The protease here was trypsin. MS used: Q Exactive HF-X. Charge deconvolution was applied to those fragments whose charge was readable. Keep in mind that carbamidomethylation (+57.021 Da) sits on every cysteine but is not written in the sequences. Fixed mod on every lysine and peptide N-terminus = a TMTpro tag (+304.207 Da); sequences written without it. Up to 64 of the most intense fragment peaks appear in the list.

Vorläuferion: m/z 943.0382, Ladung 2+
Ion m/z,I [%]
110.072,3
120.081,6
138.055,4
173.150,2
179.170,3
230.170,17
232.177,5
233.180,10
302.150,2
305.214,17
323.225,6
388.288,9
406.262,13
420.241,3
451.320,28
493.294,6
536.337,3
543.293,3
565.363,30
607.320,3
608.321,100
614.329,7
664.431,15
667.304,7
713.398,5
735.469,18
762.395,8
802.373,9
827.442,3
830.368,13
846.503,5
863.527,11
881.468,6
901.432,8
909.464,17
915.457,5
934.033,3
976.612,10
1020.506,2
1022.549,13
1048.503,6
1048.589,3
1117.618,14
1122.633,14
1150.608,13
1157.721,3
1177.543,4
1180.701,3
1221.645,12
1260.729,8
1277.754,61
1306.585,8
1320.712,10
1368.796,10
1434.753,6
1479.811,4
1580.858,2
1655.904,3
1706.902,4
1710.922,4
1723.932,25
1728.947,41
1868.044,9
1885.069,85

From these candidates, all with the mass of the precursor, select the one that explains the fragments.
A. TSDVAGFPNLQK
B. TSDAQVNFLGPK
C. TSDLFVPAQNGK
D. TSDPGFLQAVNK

Candidate D.

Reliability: secure
Fragment matches: 451.320 [y1], 565.363 [y2], 664.431 [y3], 735.469 [y4], 863.527 [y5], 976.612 [y6], 1180.701 [y8], 1277.754 [y9], 1479.811 [y11], 406.262 [b1], 493.294 [b2], 608.321 [b3], 762.395 [b5], 909.464 [b6], 1022.549 [b7], 1150.608 [b8], 1221.645 [b9], 1320.712 [b10], 1434.753 [b11], 846.503 [y5-17], 1260.729 [y9-17], 881.468 [a6], 934.033 [prec-18^2+], 1885.069 [prec], 302.150 [internal PGF], 543.293 [internal PGFLQ], 614.329 [internal PGFLQA], 120.081 [immonium F], 305.214 [whole tag]